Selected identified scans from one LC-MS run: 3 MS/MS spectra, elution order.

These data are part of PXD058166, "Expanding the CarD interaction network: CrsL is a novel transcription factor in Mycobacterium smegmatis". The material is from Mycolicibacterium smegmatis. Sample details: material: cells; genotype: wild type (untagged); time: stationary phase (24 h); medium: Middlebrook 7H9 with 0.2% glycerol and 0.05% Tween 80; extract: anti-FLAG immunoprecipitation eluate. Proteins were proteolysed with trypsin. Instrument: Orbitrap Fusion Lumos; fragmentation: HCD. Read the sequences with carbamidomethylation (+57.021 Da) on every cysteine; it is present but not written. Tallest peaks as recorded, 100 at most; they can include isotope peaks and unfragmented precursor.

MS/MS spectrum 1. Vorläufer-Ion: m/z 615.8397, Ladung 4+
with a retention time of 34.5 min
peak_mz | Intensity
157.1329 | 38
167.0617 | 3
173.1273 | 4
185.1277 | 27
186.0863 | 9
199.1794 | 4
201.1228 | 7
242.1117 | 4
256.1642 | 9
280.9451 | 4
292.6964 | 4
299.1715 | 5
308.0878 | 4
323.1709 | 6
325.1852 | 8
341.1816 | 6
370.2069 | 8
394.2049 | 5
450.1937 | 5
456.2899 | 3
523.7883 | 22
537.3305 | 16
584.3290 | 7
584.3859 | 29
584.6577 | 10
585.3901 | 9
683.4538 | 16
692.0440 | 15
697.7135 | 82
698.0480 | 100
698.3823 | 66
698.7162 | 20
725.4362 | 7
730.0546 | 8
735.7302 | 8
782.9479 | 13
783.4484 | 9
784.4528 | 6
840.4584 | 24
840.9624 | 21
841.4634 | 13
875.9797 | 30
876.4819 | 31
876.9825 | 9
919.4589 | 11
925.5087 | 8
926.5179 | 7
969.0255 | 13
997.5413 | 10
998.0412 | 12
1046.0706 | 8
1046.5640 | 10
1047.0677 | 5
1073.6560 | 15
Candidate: ALANPGSVADDFTKPGHVVPLRAK (0.99)
Bonds covered: 13 of 23
Species: Mycolicibacterium smegmatis
Peak assignments:
  157.1329 a2
  185.1277 b2
  186.0863 internal AN
  201.1228 y2-NH3
  242.1117 internal PGS
  256.1642 b3
  292.6964 y5++
  299.1715 internal LAN
  341.1816 internal PGSV
  370.2069 b4
  537.3305 y10++
  584.3859 y5
  585.3901 y5 13C
  683.4538 y6
  697.7135 y20+++
  698.0480 y20+++ 13C
  698.3823 y20+++ 13C2
  698.7162 y20+++ 13C3
  725.4362 y13++
  735.7302 y21+++
  782.9479 y14++
  783.4484 y14++ 13C
  840.4584 y15++
  840.9624 y15++ 13C
  841.4634 y15++ 13C2
  875.9797 y16++
  876.4819 y16++ 13C
  876.9825 y16++ 13C2
  925.5087 y17++
  969.0255 y18++
  997.5413 y19++
  998.0412 y19++ 13C
  1046.0706 y20++
  1046.5640 y20++ 13C
  1047.0677 y20++ 13C2
  1073.6560 y10

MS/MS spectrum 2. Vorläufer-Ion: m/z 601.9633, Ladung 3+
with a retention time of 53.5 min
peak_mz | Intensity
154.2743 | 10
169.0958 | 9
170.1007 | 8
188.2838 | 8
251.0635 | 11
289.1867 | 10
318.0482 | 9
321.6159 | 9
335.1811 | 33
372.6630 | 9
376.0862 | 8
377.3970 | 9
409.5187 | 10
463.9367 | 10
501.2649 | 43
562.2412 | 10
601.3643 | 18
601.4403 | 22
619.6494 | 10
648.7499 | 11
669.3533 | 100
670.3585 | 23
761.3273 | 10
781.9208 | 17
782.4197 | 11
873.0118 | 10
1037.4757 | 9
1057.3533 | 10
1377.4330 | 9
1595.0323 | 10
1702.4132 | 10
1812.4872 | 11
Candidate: VWLCDSFAGVPAPDAAK (0.90)
Bonds covered: 4 of 16
Peak assignments:
  169.0958 internal PA
  289.1867 y3
  335.1811 y7++
  501.2649 y5
  669.3533 y7
  670.3585 y7 13C
  761.3273 b6

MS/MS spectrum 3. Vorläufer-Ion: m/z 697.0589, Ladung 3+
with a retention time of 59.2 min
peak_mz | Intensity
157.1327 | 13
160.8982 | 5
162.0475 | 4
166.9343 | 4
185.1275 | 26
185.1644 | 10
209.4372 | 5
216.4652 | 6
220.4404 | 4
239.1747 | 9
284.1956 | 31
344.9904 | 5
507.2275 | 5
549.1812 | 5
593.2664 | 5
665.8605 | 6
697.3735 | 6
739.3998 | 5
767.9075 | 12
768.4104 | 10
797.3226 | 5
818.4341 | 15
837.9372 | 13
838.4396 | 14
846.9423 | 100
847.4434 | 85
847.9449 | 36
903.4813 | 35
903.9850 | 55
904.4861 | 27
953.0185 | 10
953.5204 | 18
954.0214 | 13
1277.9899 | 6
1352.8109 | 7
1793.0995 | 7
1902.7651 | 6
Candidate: ALVIGTGFSGLGMAIELQRR (0.90)
Bonds covered: 8 of 19
Peak assignments:
  157.1327 a2
  185.1275 b2
  284.1956 b3
  665.8605 y12++
  739.3998 y13++
  767.9075 y14++
  768.4104 y14++ 13C
  818.4341 y15++
  837.9372 y16-H2O++
  838.4396 y16-H2O++ 13C
  846.9423 y16++
  847.4434 y16++ 13C
  847.9449 y16++ 13C2
  903.4813 b10
  904.4861 b10 13C
  953.0185 y18++
  953.5204 y18++ 13C
  954.0214 y18++ 13C2